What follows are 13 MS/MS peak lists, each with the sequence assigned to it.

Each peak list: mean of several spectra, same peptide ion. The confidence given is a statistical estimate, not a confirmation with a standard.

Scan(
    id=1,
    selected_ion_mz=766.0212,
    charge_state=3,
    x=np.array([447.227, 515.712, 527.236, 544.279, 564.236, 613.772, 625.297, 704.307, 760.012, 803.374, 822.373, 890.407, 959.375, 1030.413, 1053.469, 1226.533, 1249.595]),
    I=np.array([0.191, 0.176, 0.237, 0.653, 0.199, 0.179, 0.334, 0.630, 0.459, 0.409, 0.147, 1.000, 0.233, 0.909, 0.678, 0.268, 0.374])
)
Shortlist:
* QFTFEGHEAPVYSVC(+57.02)PHYK | 90%
Fragment annotation:
  447.227 y3
  515.712 b9-NH3++
  527.236 y8++
  544.279 y4
  564.236 b10-NH3++
  613.772 b11-NH3++
  625.297 y10++
  704.307 y5
  760.012 prec-H2O+++
  803.374 y6
  822.373 y14++
  890.407 y7
  959.375 b8-NH3
  1030.413 b9-NH3
  1053.469 y8
  1226.533 b11-NH3
  1249.595 y10

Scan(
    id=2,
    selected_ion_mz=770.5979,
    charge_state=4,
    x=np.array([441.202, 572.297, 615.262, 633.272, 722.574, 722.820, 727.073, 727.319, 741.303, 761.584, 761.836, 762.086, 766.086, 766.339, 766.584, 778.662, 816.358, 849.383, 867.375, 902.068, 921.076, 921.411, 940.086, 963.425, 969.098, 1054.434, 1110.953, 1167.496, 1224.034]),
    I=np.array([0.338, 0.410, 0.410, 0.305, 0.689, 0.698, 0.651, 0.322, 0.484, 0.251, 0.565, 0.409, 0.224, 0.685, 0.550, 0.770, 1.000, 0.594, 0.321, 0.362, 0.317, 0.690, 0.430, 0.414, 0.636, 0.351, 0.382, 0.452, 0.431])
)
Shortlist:
* SSSGGGTVILDDC(+57.02)NFHESVHLDSFDIDR | 90%
Fragment annotation:
  615.262 b8-H2O
  633.272 b8
  727.073 y26++++
  727.319 y26++++ isotope
  766.086 prec-H2O++++
  766.339 prec-NH3++++
  766.584 prec-NH3++++ isotope
  778.662 y19+++
  816.358 y20+++
  849.383 y21+++
  867.375 y7
  902.068 y23+++
  921.076 y24+++
  921.411 y24+++ isotope
  940.086 y25+++
  963.425 y8-NH3
  1110.953 y18++
  1167.496 y19++
  1224.034 y20++

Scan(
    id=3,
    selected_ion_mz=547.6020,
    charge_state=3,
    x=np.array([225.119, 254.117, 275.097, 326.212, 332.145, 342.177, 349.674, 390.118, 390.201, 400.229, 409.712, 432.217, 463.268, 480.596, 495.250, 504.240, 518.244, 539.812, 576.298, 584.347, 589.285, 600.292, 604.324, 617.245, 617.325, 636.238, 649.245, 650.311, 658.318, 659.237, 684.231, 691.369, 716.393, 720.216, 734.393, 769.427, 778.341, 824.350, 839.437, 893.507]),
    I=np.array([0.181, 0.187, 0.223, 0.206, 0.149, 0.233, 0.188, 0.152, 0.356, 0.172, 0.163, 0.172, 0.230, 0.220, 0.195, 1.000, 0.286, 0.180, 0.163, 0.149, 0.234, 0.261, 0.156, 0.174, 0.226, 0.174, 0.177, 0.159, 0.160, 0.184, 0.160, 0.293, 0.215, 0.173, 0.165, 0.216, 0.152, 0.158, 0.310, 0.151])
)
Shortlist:
* QLFEYDEVLNSQR | 90%
Fragment annotation:
  225.119 b2-NH3
  390.201 y3
  504.240 y4
  518.244 b4
  600.292 y5-NH3
  617.325 y5
  716.393 y6
  778.341 b6-H2O

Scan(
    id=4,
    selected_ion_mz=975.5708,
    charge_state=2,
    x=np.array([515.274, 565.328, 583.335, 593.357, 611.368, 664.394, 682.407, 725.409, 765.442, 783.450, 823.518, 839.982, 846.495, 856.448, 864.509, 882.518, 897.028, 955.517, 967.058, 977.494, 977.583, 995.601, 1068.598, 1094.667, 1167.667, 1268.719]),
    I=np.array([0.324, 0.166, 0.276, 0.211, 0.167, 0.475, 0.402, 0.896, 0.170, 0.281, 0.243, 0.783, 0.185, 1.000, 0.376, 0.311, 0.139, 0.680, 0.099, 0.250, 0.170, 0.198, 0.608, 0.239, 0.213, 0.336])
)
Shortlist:
* SALPLTVTVLVMPLPAEAK | 99%
Fragment annotation:
  515.274 y5
  565.328 b6-H2O
  583.335 b6
  611.368 int. PLTVTV
  664.394 b7-H2O
  682.407 b7
  725.409 y7
  765.442 b8-H2O
  783.450 b8
  839.982 y16++
  856.448 y8
  864.509 b9-H2O
  882.518 b9
  955.517 y9
  977.583 b10-H2O
  995.601 b10
  1068.598 y10
  1094.667 b11
  1167.667 y11
  1268.719 y12

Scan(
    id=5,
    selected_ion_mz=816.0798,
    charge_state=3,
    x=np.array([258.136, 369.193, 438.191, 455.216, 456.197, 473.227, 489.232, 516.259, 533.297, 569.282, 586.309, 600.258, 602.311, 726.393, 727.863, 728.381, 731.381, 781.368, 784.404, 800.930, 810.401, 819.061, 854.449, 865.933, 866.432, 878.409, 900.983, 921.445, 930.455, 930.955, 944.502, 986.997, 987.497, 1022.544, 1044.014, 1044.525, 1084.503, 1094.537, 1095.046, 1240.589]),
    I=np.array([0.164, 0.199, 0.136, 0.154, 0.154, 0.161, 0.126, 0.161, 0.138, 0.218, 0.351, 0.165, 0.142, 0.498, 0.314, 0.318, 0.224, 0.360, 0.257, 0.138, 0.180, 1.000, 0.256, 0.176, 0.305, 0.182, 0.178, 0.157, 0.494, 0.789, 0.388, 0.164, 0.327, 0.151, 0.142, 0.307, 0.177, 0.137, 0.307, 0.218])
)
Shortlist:
* SGLTN(+0.98)IEYLTLGVDDQPLFHGR | 99%
Fragment annotation:
  369.193 y3
  456.197 b5-H2O
  516.259 y4
  569.282 b6-H2O
  726.393 y6
  727.863 y13++
  784.404 y14++
  810.401 prec-NH3+++
  854.449 y7
  865.933 y15++
  866.432 y15++ isotope
  921.445 y16-H2O++
  930.455 y16++
  930.955 y16++ isotope
  986.997 y17++
  987.497 y17++ isotope
  1084.503 y9
  1240.589 y11

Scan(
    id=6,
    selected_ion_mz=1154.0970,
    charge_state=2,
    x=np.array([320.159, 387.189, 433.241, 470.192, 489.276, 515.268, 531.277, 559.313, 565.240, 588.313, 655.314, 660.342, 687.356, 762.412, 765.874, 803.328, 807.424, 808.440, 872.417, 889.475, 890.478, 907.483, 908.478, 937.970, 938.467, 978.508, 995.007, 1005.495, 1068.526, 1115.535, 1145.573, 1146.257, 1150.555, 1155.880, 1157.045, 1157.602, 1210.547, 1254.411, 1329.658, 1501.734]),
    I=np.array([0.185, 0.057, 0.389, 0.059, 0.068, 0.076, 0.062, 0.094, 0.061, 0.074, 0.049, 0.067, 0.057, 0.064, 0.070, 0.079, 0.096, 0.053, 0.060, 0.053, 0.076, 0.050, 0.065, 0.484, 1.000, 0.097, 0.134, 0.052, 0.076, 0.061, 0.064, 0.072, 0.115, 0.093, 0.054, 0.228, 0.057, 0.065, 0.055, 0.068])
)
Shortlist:
* TAFIPYITAGDPDLATTAEALR | 90%
Fragment annotation:
  320.159 b3
  433.241 b4
  559.313 y5
  907.483 b8
  937.970 y18++
  938.467 y18++ isotope
  978.508 b9
  1145.573 prec-NH3++
  1150.555 b11
  1157.602 y11
  1329.658 y13
  1501.734 y15

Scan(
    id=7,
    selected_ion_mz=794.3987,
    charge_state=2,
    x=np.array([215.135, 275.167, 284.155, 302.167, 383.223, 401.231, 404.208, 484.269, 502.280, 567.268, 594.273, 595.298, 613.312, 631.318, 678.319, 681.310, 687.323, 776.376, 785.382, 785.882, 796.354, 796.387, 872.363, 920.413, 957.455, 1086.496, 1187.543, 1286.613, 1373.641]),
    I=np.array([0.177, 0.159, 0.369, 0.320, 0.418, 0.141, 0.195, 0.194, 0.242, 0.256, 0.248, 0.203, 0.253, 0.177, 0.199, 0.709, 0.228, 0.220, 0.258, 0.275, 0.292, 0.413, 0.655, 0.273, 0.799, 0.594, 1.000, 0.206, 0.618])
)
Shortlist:
* TISVTEYLNYEAGK | 99%
Fragment annotation:
  215.135 b2
  275.167 y3
  284.155 b3-H2O
  302.167 b3
  383.223 b4-H2O
  401.231 b4
  404.208 y4
  484.269 b5-H2O
  502.280 b5
  567.268 y5
  594.273 y10++
  613.312 b6-H2O
  631.318 b6
  678.319 y12-H2O++
  681.310 y6
  687.323 y12++
  776.376 b7-H2O
  785.382 prec-H2O++
  785.882 prec-NH3++
  957.455 y8
  1086.496 y9
  1187.543 y10
  1286.613 y11
  1373.641 y12

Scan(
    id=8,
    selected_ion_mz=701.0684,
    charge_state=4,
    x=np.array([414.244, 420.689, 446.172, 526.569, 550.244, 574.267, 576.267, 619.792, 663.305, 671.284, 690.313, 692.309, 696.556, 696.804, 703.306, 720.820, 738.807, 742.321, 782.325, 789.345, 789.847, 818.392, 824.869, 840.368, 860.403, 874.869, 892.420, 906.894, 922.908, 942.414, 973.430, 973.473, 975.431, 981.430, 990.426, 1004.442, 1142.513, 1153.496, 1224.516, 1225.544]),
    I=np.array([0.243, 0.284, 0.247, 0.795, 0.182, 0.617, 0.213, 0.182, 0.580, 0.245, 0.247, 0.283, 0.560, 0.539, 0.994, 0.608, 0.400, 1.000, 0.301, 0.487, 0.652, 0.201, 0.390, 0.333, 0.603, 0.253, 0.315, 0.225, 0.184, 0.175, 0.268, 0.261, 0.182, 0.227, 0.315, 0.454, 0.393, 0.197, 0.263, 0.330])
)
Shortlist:
* REC(+57.02)PQAFTYAHDSPSLTHEC(+57.02)AAPR | 99%
Fragment annotation:
  414.244 y4
  420.689 y7++
  446.172 b3
  526.569 y14+++
  550.244 y15+++
  574.267 y5
  619.792 y11++
  663.305 y12++
  671.284 b5
  696.556 prec-H2O++++
  696.804 prec-NH3++++
  703.306 y6
  720.820 y13++
  738.807 b12++
  742.321 b6
  782.325 b13++
  789.345 y14++
  789.847 y14++ isotope
  824.869 y15++
  840.368 y7
  981.430 b17++
  990.426 b8
  1153.496 b9
  1224.516 b10

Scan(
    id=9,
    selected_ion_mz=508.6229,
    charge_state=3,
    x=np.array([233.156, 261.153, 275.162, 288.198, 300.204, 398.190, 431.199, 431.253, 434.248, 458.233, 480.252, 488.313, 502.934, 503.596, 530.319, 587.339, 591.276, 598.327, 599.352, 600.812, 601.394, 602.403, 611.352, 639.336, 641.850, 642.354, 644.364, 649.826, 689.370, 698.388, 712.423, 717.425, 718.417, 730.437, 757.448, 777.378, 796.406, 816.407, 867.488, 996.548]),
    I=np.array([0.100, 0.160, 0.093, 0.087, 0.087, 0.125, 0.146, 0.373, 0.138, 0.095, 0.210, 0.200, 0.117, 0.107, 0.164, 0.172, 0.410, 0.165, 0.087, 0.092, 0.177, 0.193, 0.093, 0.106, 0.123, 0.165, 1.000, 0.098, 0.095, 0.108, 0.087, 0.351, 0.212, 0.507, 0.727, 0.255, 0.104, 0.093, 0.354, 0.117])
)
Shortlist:
* QLSSLQHEITVLR | 99%
Fragment annotation:
  288.198 y2
  398.190 b4-H2O
  434.248 y7++
  488.313 y4
  502.934 prec-NH3+++
  598.327 y10++
  601.394 y5
  639.336 b6-H2O
  641.850 y11++
  642.354 y11++ isotope
  698.388 y12++
  712.423 y6-H2O
  730.437 y6
  777.378 b7-NH3
  867.488 y7

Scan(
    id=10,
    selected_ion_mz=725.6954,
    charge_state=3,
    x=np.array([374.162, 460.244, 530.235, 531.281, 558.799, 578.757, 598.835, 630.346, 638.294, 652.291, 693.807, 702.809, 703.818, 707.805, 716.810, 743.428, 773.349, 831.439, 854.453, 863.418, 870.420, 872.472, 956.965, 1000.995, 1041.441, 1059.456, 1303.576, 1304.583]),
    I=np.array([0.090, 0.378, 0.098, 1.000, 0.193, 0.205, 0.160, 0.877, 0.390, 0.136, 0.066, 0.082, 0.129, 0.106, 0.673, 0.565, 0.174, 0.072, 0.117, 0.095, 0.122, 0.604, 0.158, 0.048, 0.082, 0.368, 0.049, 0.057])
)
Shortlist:
* SSLYLHAGDDPFELVADAVR | 90%
Fragment annotation:
  374.162 int. PFE
  460.244 y4
  530.235 b10++
  531.281 y5
  558.799 y10++
  578.757 b11++
  630.346 y6
  652.291 b12++
  707.805 b13-H2O++
  716.810 b13++
  743.428 y7
  773.349 b14++
  854.453 y8-H2O
  872.472 y8
  1041.441 b10-H2O
  1059.456 b10
  1303.576 b12
  1304.583 b12 isotope

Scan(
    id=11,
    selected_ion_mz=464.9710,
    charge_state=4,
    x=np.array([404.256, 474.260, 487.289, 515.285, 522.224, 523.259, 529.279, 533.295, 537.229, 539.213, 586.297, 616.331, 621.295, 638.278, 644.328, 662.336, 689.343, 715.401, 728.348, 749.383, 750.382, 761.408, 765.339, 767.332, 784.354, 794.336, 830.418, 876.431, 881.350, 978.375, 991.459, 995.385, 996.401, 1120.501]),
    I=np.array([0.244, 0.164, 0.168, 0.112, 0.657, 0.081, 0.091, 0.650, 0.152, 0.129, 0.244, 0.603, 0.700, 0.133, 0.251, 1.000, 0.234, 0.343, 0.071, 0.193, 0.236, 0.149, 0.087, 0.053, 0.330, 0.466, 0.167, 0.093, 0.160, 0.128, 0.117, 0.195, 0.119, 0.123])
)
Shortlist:
* TNDAHVVEDDVEETKR | 99%
Fragment annotation:
  404.256 y3
  515.285 y4-H2O
  533.295 y4
  539.213 b5
  638.278 b6
  644.328 y5-H2O
  662.336 y5
  728.348 y12++
  761.408 y6
  876.431 y7
  991.459 y8
  1120.501 y9

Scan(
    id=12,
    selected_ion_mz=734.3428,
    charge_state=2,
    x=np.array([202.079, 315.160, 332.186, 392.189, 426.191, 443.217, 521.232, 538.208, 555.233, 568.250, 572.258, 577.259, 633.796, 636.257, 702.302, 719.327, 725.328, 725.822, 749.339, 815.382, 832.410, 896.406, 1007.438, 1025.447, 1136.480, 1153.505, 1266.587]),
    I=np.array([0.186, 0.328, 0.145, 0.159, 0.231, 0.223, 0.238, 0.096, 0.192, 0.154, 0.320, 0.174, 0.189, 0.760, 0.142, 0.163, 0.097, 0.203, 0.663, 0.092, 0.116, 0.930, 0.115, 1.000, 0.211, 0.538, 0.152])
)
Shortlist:
* SNLQEFIDEMNK | 99%
Fragment annotation:
  202.079 b2
  315.160 b3
  392.189 y3
  426.191 b4-NH3
  443.217 b4
  521.232 y4
  555.233 b5-NH3
  568.250 y9-H2O++
  572.258 b5
  577.259 y9++
  633.796 y10++
  636.257 y5
  702.302 b6-NH3
  719.327 b6
  725.328 prec-H2O++
  725.822 prec-NH3++
  749.339 y6
  815.382 b7-NH3
  832.410 b7
  896.406 y7
  1007.438 y8-H2O
  1025.447 y8
  1136.480 y9-NH3
  1153.505 y9
  1266.587 y10

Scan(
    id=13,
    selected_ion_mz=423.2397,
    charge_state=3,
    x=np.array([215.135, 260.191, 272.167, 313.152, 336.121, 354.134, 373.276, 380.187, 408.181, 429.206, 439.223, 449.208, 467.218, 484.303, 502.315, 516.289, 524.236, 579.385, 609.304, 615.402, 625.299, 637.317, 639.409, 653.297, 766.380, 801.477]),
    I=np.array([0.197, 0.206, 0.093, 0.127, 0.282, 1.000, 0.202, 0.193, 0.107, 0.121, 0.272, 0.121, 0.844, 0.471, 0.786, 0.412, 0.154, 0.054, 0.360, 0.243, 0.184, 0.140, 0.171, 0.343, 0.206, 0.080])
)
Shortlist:
* SEHIWIELLK | 99%
Fragment annotation:
  260.191 y2
  336.121 b3-H2O
  354.134 b3
  373.276 y3
  380.187 int. EHI
  429.206 int. WIE
  439.223 a4
  449.208 b4-H2O
  467.218 b4
  484.303 y4-H2O
  502.315 y4
  615.402 y5
  625.299 a5
  653.297 b5
  766.380 b6
  801.477 y6

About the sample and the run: The sample was obtained from Zea mays. Tandem mass spectra were obtained by CID.